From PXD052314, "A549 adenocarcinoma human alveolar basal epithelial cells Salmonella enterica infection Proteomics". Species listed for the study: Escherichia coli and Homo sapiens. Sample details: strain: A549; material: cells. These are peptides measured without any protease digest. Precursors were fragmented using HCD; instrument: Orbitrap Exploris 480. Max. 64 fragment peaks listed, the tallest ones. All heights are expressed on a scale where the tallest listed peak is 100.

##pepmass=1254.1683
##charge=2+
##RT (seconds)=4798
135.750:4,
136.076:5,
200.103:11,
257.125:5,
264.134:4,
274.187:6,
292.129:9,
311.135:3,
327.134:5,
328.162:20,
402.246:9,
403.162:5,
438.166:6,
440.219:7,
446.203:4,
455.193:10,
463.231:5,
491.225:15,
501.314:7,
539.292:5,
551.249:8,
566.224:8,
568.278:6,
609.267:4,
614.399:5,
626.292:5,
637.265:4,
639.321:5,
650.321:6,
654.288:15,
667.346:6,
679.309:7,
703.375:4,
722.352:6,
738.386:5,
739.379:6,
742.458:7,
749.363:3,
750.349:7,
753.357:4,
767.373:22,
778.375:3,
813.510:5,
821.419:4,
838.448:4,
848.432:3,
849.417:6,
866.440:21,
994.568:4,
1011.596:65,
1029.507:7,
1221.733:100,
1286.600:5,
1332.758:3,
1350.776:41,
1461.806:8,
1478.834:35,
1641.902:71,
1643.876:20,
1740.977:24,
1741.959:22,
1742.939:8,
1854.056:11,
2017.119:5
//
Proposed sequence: AQQYYLVYQEPIPTAQLVQRV
Match confidence: 99%
Other candidates: none found
Mods: none
Elemental formula: C116H179N29O33
Error: +0.0 ppm
Intensity explained: 81%
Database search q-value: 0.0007
Protein: Proteasome subunit alpha type-2 (PSMA2, P25787)
Protein positions: 94-114
Residues whose order the peaks leave open: A1-Q2, P11-I12, P13-A15, R20-V21
Peak identities:
136.076: immonium Y
200.103: b2
257.125: internal-QQ
264.134: internal-QY-CO
274.187: y2
292.129: internal-QY
311.135: b3-NH3
327.134: internal-YY
328.162: b3
402.246: y3
440.219: internal-YYL
455.193: internal-QYY
463.231: a4
491.225: b4
501.314: y4
568.278: internal-QYYL
614.399: y5
626.292: a5
637.265: b5-NH3
654.288: b5
739.379: a6
742.458: y6
749.363: b6-H2O
750.349: b6-NH3
767.373: b6
838.448: a7
848.432: b7-H2O
849.417: b7-NH3
866.440: b7
994.568: y9-NH3
1011.596: y9
1029.507: b8
1221.733: y11
1286.600: b10
1332.758: y12-H2O
1350.776: y12
1461.806: y13-NH3
1478.834: y13
1641.902: y14
1740.977: y15
1854.056: y16
2017.119: y17